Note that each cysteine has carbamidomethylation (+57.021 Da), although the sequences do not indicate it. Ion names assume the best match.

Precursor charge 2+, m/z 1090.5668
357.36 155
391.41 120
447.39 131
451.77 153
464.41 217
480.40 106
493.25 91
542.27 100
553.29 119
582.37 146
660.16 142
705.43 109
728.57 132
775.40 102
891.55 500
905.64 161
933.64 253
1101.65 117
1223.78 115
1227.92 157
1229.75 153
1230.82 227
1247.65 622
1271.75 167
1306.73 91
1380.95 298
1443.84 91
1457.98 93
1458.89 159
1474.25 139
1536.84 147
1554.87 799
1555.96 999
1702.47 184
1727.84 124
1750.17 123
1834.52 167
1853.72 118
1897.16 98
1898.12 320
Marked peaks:
| m/z | ion |
|---|---|
| 705.43 | b6-H2O |
| 891.55 | y7 |
| 905.64 | a8 |
| 933.64 | b8 |
| 1229.75 | y10-H2O |
| 1247.65 | y10 |
| 1271.75 | b11-H2O |
| 1457.98 | y12 |
| 1536.84 | y13-H2O |
| 1554.87 | y13 |
| 1750.17 | b15 |
| 1897.16 | b16 |
Match: YTDVFPPIPMKPIYSFHK, 0.90
Modified residues: none
Precursor mass error: +0.7 ppm
Intensity explained: 39%
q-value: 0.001
Protein match: Nucleolar protein 6 (NOL6, A0A8V0Y6V2)
Location: 773-790
Species: Gallus gallus
Order not fixed by the main ion series: Y1-F5, P7-I8, P9-K11, P12-S15, H17-K18

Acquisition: Sample: Gallus gallus. The proteins had been digested by trypsin. The instrument in this experiment was LTQ Orbitrap Velos. Expect fragment mass errors of up to 0.5 m/z.